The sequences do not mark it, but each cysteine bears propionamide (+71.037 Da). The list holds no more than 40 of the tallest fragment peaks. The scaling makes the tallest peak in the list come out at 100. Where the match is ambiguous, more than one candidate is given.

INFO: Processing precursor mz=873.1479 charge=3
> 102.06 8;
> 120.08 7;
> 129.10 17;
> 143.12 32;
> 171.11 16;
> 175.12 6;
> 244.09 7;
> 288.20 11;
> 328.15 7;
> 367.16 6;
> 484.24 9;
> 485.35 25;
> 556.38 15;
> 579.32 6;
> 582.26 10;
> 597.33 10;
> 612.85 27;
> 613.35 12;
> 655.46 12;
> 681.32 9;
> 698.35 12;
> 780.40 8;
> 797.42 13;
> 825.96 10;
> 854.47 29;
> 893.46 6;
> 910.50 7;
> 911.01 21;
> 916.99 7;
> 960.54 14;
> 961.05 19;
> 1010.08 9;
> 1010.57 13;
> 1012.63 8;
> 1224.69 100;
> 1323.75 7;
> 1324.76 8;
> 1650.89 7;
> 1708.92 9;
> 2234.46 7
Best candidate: GIENGQVVIGPTEVPDEEVVAPLKK (90%)
Elemental formula: C116H193N29O39
Backbone bonds with an ion: 12 of 24
Source protein: Cell fate regulator YaaT, PSP1 superfamily (Controls sporulation, competence, biofilm development) (SAMN02745219_02108, A0A1M6HUS9)
Position in protein: 39-63
Observed mass: 2616.422 Da
Annotation: 1224.69 y11, 143.12 a2, 854.47 y16++, 612.85 y11++, 485.35 y4, 911.01 y17++, 961.05 y18++ iso1, 129.10 y1-H2O, 171.11 b2, 556.38 y5, 960.54 y18++, 797.42 b8, 698.35 b7, 655.46 y6, 582.26 b6-NH3, 825.96 y15++, 1010.08 y19++, 681.32 b7-NH3, 780.40 b8-NH3, 1012.63 y9, 102.06 imm. E, 244.09 internal EN, 1323.75 y12, 1650.89 y15, 328.15 internal PTE, 910.50 b9, 893.46 b9-NH3

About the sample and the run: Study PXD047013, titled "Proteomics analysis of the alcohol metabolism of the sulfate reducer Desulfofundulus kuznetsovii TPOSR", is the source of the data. In terms of species, the sample is from Desulfofundulus sp. TPOSR. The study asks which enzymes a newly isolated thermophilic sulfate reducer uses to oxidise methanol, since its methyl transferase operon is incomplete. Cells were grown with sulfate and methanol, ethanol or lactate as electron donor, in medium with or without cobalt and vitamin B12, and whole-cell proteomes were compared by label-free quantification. Sample details: strain: TPOSR (DSM 110707); genome: GCF_011393055.1; material: cells; treatment: lactate (20 mM) as electron donor; time: mid-exponential phase. The digesting enzyme was trypsin. Tandem mass spectra were obtained on Orbitrap Exploris 480 by means of HCD fragmentation.